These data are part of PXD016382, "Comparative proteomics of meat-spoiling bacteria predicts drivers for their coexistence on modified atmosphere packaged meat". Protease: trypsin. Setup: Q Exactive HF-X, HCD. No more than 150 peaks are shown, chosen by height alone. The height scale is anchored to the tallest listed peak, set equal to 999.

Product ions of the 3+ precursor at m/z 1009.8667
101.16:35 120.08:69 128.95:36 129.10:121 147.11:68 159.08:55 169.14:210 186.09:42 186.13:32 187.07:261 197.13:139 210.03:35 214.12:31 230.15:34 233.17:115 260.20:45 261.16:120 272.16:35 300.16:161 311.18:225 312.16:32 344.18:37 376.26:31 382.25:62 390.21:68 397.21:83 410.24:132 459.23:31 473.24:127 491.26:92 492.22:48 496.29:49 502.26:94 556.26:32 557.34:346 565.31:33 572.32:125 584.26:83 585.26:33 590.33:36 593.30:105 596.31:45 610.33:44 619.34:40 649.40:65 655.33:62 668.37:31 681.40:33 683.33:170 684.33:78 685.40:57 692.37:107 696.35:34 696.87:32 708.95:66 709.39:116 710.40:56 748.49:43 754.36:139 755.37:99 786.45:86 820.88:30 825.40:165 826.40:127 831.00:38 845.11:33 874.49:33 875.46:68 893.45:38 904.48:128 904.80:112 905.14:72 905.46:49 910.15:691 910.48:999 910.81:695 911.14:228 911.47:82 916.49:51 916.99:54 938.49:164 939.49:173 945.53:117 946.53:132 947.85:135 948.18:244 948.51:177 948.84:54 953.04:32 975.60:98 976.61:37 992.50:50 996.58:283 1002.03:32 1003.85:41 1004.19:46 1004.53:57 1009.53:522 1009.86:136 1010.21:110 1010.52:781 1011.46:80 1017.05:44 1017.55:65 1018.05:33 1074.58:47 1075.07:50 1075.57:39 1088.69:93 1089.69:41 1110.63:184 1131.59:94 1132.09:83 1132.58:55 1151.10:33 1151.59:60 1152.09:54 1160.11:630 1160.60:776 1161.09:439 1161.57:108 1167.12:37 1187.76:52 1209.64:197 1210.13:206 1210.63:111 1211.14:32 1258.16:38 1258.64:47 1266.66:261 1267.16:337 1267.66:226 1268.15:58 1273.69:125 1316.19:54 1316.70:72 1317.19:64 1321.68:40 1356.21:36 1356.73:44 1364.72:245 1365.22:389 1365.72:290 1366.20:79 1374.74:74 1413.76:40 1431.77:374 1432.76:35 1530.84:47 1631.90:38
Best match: GELPVNVGNDEQDEDTKVINLVTTATKK
How sure: highly likely
Mods: none
Chemical formula: C128H215N35O49
Calculated monoisotopic mass: 3026.5408 Da
Precursor error: +12.4 ppm
Bonds covered: 17 of 27
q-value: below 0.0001
Measured neutral mass: 3026.578 Da
Order not fixed by the main ion series: G1-E2, E11-D13, E14-D15, T16-K17, N20-V22, T23-A25, T26-K27
Annotated peaks:
y1 +K 147.11
y3 +TK 376.26
y6 +TTA 649.40
y9 +NLV 975.60
y10 +I 1088.69
y11 +V 1187.76
y13²⁺ +TK 708.95
y15²⁺ +ED 831.00
y18²⁺ +EQD 1017.05
y19²⁺ +D 1074.58
y20²⁺ +N 1131.59
y21²⁺ +G 1160.11
y22²⁺ +V 1209.64
y23²⁺ +N 1266.66
y24²⁺ +V 1316.19
y25²⁺ +P 1364.72
y25³⁺ 910.15
y26³⁺ +L 947.85
b2 +GE 187.07
b3 +L 300.16
b4 +P 397.21
b5 +V 496.29
b6 +N 610.33
b7 +V 709.39
y1-H2O 129.10
y21-H2O²⁺ 1151.10
y21-NH3²⁺ 1151.59
y25-NH3²⁺ 1356.21
b6-NH3 593.30
b7-NH3 692.37
a2 159.08
a3 272.16
a7 681.40
internal PVN 311.18
internal PVNV 410.24
b7 M+1 710.40
y25³⁺ M+1 910.48
y25³⁺ M+2 910.81
y25³⁺ M+3 911.14
y26³⁺ M+1 948.18
y26³⁺ M+2 948.51
y26³⁺ M+3 948.84
y9 M+1 976.61
y18²⁺ M+1 1017.55
y18²⁺ M+2 1018.05
y10 M+1 1089.69
y20²⁺ M+1 1132.09
y20²⁺ M+2 1132.58
y21-NH3²⁺ M+1 1152.09
y21²⁺ M+1 1160.60
y21²⁺ M+2 1161.09
y22²⁺ M+1 1210.13
y22²⁺ M+2 1210.63
y22²⁺ M+3 1211.14
y23²⁺ M+1 1267.16
y23²⁺ M+2 1267.66
y25²⁺ M+1 1365.22
y25²⁺ M+2 1365.72